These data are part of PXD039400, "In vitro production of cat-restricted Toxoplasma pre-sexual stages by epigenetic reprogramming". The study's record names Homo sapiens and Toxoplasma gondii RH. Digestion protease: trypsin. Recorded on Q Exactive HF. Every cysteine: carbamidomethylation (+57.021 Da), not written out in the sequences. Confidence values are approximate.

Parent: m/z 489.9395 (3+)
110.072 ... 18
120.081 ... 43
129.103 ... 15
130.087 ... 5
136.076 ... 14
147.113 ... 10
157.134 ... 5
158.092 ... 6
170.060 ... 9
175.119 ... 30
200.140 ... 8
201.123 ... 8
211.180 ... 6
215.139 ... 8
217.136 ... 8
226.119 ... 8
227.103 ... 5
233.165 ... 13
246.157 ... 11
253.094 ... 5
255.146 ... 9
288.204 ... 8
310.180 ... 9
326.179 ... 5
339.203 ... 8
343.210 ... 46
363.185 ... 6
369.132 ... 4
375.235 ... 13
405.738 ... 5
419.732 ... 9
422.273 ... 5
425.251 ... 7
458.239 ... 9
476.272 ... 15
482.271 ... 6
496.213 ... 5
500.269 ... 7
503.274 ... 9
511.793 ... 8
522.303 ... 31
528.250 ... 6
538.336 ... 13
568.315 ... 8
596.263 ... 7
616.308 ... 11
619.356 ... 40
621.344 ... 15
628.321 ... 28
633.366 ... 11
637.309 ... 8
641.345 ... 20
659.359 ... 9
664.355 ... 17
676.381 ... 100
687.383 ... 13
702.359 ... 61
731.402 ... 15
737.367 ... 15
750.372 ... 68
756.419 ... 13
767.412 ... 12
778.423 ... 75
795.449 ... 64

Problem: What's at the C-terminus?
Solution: Arginine, R.

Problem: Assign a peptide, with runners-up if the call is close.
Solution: KAPQLVEPFDPAR (prob. 99%)

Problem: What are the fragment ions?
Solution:
ion	m/z
y_6	702.359
y_3	343.210
imm F	120.081
y_1	175.119
b_5	538.336
y_2	246.157
y_4	458.239
int. PQL	339.203
b_2	200.140
b_4	425.251
y_1-NH3	158.092
int. PFDPA	528.250
Probable second peptide in the scan: FLEECHDDKTGPFSLR (4+), giving y_2 288.204, y_3 375.235, y_4 522.303, y_5 619.356, y_6 676.381